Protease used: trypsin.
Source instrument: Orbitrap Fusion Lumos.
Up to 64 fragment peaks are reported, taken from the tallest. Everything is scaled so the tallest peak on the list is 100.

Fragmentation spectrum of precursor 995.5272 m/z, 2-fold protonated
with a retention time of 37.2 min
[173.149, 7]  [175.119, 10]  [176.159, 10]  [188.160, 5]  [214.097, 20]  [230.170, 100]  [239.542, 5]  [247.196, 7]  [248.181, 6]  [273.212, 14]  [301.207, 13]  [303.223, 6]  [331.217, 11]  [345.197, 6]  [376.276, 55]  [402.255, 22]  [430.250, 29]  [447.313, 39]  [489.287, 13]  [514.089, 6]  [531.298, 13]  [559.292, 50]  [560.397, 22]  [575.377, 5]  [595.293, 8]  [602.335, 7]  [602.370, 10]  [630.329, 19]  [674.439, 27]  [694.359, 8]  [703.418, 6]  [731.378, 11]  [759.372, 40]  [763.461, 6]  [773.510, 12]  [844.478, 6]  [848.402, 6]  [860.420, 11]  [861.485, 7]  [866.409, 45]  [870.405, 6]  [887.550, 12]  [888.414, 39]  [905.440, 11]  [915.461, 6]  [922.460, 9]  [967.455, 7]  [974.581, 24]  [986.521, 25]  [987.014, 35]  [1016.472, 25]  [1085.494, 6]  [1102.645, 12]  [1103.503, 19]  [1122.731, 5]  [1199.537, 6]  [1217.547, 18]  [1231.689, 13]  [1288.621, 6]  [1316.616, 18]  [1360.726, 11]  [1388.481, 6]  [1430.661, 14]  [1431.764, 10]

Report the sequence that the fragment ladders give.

The 2+ precursor ion, m/z 995.5272, has neutral mass 1989.040 Da.

The y ions, taken from the C-terminus, build up from water plus a proton (19.018):
y1 376.276: +357.258 = K(+229.16)
y2 447.313: +71.037 = A
y3 560.397: +113.084 = L/I
y4 674.439: +114.042 = N
y5 773.510: +99.071 = V
y6 887.550: +114.040 = N
y7 974.581: +87.031 = S
y8 1102.645: +128.064 = Q
y9 1231.689: +129.044 = E
y10 1360.726: +129.037 = E
y11 1431.764: +71.038 = A
Beyond the last y ion, up to the whole peptide (MH+): 558.28 = a stretch of undetermined residues

b ladder, starting at 1.007 for a proton, read from the N-terminus:
b1 301.207: +300.200 = A with the terminal +229.16
b2 430.250: +129.043 = E
b3 559.292: +129.042 = E
b4 630.329: +71.037 = A
b5 759.372: +129.043 = E
b6 888.414: +129.042 = E
b7 1016.472: +128.058 = Q
b8 1103.503: +87.031 = S
b9 1217.547: +114.044 = N
b10 1316.616: +99.069 = V
b11 1430.661: +114.045 = N
How far from the last b ion to MH+ minus water? 541.38 = a stretch of undetermined residues

The matching sequence is [+229.1629]-AEEAEEQSNVNLAK[+229.1629], which has a calculated mass of 1989.042 Da. The masses do not tell L from I, so that choice is not read from the ladders.

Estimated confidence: very high, 99%
Explained peaks: 230.170 cleaved tag | 273.212 a1 | 301.207 b1 | 376.276 y1 | 402.255 a2 | 430.250 b2 | 447.313 y2 | 531.298 a3 | 559.292 b3 | 560.397 y3 | 602.335 a4 | 630.329 b4 | 674.439 y4 | 731.378 a5 | 759.372 b5 | 773.510 y5 | 860.420 a6 | 870.405 b6-H2O | 887.550 y6 | 888.414 b6 | 974.581 y7 | 986.521 parent-H2O++ | 987.014 parent-NH3++ | 1016.472 b7 | 1085.494 b8-H2O | 1102.645 y8 | 1103.503 b8 | 1199.537 b9-H2O | 1217.547 b9 | 1231.689 y9 | 1288.621 a10 | 1316.616 b10 | 1360.726 y10 | 1430.661 b11 | 1431.764 y11